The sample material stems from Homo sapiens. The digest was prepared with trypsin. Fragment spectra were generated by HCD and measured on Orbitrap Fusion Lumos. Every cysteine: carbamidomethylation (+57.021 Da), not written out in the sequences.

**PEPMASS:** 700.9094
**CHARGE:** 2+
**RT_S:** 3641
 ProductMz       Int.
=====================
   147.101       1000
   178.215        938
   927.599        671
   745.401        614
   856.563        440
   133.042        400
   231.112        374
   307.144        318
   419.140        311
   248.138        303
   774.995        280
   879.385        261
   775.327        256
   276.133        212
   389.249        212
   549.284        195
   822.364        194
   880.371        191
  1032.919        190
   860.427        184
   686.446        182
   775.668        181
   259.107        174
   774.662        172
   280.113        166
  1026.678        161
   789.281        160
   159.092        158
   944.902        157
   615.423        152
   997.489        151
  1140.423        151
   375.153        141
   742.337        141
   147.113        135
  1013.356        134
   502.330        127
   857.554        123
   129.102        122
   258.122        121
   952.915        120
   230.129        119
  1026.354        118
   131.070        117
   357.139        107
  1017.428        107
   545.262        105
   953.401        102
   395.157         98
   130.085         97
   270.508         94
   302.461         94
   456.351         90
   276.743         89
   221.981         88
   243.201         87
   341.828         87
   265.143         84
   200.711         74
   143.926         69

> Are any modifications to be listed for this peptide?
Yes: a diglycine remnant of ubiquitin on K12.

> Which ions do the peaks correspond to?
147.113: y1 +K
389.249: y2 +K[+114.0429]
502.330: y3 +I
615.423: y4 +L
686.446: y5 +A
856.563: y7 +GL
927.599: y8 +A
1026.678: y9 +V
375.153: b4
545.262: b6 +VA
129.102: y1-H2O
130.085: y1-NH3
357.139: b4-H2O

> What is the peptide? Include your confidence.
GTDTVAGLALIK[+114.0429]K (0.99)